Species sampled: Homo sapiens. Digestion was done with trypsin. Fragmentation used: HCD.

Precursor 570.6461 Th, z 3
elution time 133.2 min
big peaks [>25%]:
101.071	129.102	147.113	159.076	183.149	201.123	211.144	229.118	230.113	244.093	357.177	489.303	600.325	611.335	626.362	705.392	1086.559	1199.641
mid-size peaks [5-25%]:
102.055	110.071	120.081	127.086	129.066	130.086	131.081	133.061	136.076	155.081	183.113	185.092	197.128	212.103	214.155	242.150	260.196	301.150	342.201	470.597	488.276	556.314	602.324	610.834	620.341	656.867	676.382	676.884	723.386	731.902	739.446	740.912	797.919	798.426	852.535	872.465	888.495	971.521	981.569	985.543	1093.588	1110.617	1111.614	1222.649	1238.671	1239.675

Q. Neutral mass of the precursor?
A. In daltons, 1708.916, from (m/z − 1.00728) × 3.

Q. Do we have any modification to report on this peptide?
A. No modification to report.

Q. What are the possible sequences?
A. TGAAPIIDVVRSGYYK (high)

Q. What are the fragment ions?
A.
129.102: y1-18
130.086: y1-17
131.081: a2
136.076: Y immonium
147.113: y1
159.076: b2
212.103: b3-18
230.113: b3
301.150: b4
342.201: int(IID)
600.325: y10^2
610.834: b13-17^2
656.867: y11^2
705.392: y12^2
731.902: y13-18^2
740.912: y13^2
872.465: y7
1086.559: y9
1199.641: y10